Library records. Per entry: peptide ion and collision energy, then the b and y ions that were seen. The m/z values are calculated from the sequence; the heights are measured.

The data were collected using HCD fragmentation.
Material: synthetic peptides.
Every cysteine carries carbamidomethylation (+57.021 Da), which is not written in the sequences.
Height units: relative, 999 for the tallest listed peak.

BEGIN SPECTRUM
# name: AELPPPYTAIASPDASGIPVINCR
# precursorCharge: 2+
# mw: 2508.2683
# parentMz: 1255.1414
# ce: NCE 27
201.0870|10 <b2>
314.1711|10 <b3>
411.2238|10 <b4>
449.1925|20 <y3>
562.2766|20 <y4>
758.3978|110 <y6>
869.4404|20 <b8>
940.4775|20 <b9>
1015.5353|10 <y9>
1050.0331|60 <y20++>
1053.5615|20 <b10>
1086.5724|20 <y10>
1098.5596|999 <y21++>
1124.5986|30 <b11>
1155.1016|60 <y22++>
1211.6306|30 <b12>
1298.6521|80 <y12>
1385.6842|50 <y13>
1456.7213|50 <y14>
1569.8053|20 <y15>
1640.8424|30 <y16>
1751.8850|10 <b18>
END SPECTRUM

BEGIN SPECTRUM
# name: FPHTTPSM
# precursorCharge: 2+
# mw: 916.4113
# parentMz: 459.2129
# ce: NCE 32
150.0583|999 <y1>
237.0903|240 <y2>
245.1284|80 <b2>
292.6450|30 <b5++>
334.1431|280 <y3>
341.1714|30 <b6++>
382.1874|200 <b3>
435.1908|20 <y4>
483.2350|80 <b4>
584.2827|320 <b5>
673.2974|20 <y6>
768.3675|110 <b7>
770.3502|20 <y7>
END SPECTRUM

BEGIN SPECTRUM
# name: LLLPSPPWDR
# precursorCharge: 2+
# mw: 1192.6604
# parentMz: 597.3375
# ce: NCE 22
175.1190|10 <y1>
227.1754|629 <b2>
335.6690|80 <y5++>
340.2595|340 <b3>
379.1850|10 <y6++>
427.7114|839 <y7++>
484.2534|579 <y8++>
524.3442|20 <b5>
670.3307|80 <y5>
757.3628|40 <y6>
854.4155|999 <y7>
967.4996|80 <y8>
END SPECTRUM

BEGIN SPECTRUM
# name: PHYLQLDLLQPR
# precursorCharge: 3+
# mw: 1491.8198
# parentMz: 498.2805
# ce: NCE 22
175.1190|30 <y1>
200.6188|20 <y3++>
235.1190|100 <b2>
257.1608|100 <y4++>
272.1717|440 <y2>
313.7029|120 <y5++>
320.1661|320 <b5++>
371.2163|50 <y6++>
376.7081|90 <b6++>
398.1823|50 <b3>
400.2303|809 <y3>
427.7584|50 <y7++>
434.2216|669 <b7++>
490.7636|260 <b8++>
491.7876|20 <y8++>
511.2664|160 <b4>
513.3143|999 <y4>
547.3057|60 <b9++>
611.3350|70 <b10++>
626.3984|549 <y5>
639.3250|569 <b5>
741.4254|589 <y6>
752.4090|140 <b6>
854.5094|180 <y7>
867.4359|609 <b7>
980.5200|340 <b8>
1093.6040|50 <b9>
END SPECTRUM

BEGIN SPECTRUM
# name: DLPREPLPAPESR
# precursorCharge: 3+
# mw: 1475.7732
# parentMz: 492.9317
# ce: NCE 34
175.1190|110 <y1>
229.1183|210 <b2>
244.6268|480 <y4++>
262.1510|390 <y2>
280.1454|10 <y5++>
306.1610|40 <b5++>
328.6718|529 <y6++>
354.6874|110 <b6++>
391.1936|60 <y3>
459.7558|40 <b8++>
482.2722|30 <b4>
488.2463|999 <y4>
559.2834|190 <y5>
576.3120|20 <y10++>
611.3148|200 <b5>
624.8384|529 <y11++>
656.3362|829 <y6>
708.3675|130 <b6>
821.4516|300 <b7>
866.4730|10 <y8>
989.5414|10 <b9>
END SPECTRUM

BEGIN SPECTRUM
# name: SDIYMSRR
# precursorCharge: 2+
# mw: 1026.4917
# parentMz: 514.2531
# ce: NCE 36
175.1190|629 <y1>
203.0663|170 <b2>
275.1499|50 <y4++>
316.1503|150 <b3>
356.6816|170 <y5++>
413.2236|999 <y6++>
418.2521|60 <y3>
470.7371|70 <y7++>
479.2137|10 <b4>
549.2926|120 <y4>
712.3559|170 <y5>
853.3873|50 <b7>
END SPECTRUM

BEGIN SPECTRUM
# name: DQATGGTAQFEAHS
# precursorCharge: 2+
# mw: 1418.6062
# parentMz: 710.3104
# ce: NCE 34
106.0499|30 <y1>
243.1088|260 <y2>
244.0928|999 <b2>
314.1459|160 <y3>
315.1299|280 <b3>
416.1776|50 <b4>
443.1885|110 <y4>
530.2205|10 <b6>
590.2569|180 <y5>
631.2682|10 <b7>
702.3053|20 <b8>
718.3155|70 <y6>
789.3526|100 <y7>
890.4003|40 <y8>
947.4218|70 <y9>
1004.4432|200 <y10>
1105.4908|150 <y11>
1176.5280|100 <y12>
1177.5120|30 <b12>
END SPECTRUM

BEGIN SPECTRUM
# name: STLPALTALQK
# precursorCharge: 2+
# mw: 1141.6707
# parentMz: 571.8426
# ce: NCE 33
147.1128|50 <y1>
189.0870|160 <b2>
275.1714|60 <y2>
388.2554|80 <y3>
421.2607|789 <y8++>
459.2926|90 <y4>
477.8028|60 <y9++>
560.3402|200 <y5>
673.4243|270 <y6>
744.4614|280 <y7>
841.5142|999 <y8>
954.5983|60 <y9>
END SPECTRUM

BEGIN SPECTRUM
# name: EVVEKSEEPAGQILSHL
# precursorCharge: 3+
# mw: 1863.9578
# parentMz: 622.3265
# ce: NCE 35
132.1019|170 <y1>
229.1183|599 <b2>
235.1421|40 <y4++>
269.1608|999 <y2>
328.1867|70 <b3>
356.1928|909 <y3>
401.2031|20 <b7++>
457.2293|80 <b4>
468.2691|400 <y9++>
469.2769|689 <y4>
578.2800|30 <b11++>
582.3610|480 <y5>
642.3093|50 <b12++>
672.3563|30 <b6>
704.8752|80 <y13++>
710.4196|80 <y6>
755.3934|30 <b14++>
767.4410|589 <y7>
769.3965|50 <y14++>
801.3989|70 <b7>
818.9307|60 <y15++>
838.4781|320 <y8>
930.4415|150 <b8>
935.5309|350 <y9>
1064.5735|40 <y10>
1280.6481|90 <y12>
END SPECTRUM

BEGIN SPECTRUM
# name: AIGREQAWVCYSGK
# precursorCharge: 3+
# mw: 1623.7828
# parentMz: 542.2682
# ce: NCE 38
147.1128|250 <y1>
185.1284|190 <b2>
204.1343|579 <y2>
291.1663|999 <y3>
307.6338|30 <y5++>
328.1797|10 <b6++>
357.1680|10 <y6++>
363.6983|10 <b7++>
398.2510|70 <b4>
454.2296|579 <y4>
456.7379|60 <b8++>
506.2722|20 <b9++>
527.2936|90 <b5>
614.2603|859 <y5>
655.3522|310 <b6>
692.3273|20 <y11++>
713.3287|519 <y6>
720.8381|400 <y12++>
726.3893|519 <b7>
777.3801|30 <y13++>
899.4080|100 <y7>
912.4686|170 <b8>
970.4451|50 <y8>
1011.5370|10 <b9>
END SPECTRUM

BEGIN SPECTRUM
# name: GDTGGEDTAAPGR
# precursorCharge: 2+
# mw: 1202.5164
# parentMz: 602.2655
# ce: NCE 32
173.0557|70 <b2>
175.1190|70 <y1>
232.1404|50 <y2>
274.1034|90 <b3>
329.1932|999 <y3>
331.1248|50 <b4>
388.1463|50 <b5>
400.2303|440 <y4>
471.2674|370 <y5>
516.2413|40 <y11++>
517.1889|50 <b6>
572.3151|410 <y6>
632.2158|30 <b7>
687.3420|549 <y7>
733.2635|10 <b8>
804.3006|20 <b9>
816.3846|180 <y8>
873.4061|340 <y9>
875.3377|20 <b10>
930.4276|370 <y10>
1031.4752|40 <y11>
END SPECTRUM

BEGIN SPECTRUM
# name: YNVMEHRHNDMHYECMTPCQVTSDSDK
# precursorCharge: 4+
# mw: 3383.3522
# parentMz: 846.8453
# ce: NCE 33
147.1128|166 <y1>
262.1397|156 <y2>
278.1135|666 <b2>
349.1718|281 <y3>
377.1819|187 <b3>
464.1987|114 <y4>
520.2217|62 <y9++>
551.2308|427 <y5>
568.7480|385 <y10++>
619.5912|260 <b14+++>
637.2650|83 <b5>
648.7806|260 <b10++>
652.2784|999 <y6>
672.9348|229 <b15+++>
714.3008|198 <b11++>
751.3469|520 <y7>
774.3239|156 <b6>
782.8303|593 <b12++>
864.3619|219 <b13++>
879.4054|270 <y8>
928.8832|666 <b14++>
930.4250|156 <b7>
1008.8986|250 <b15++>
1039.4360|239 <y9>
1074.4188|94 <b16++>
1136.4888|843 <y10>
1237.5365|83 <y11>
1296.5538|219 <b10>
1427.5944|135 <b11>
1564.6532|62 <b12>
END SPECTRUM

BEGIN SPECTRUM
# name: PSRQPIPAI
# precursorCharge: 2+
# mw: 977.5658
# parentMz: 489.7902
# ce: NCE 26
132.1019|50 <y1>
203.1390|30 <y2>
283.6559|60 <b5++>
300.1918|729 <y3>
340.1979|170 <b6++>
341.1932|20 <b3>
388.7243|170 <b7++>
424.2429|180 <b8++>
469.2518|40 <b4>
679.3886|999 <b6>
794.4883|10 <y7>
847.4785|80 <b8>
881.5203|30 <y8>
END SPECTRUM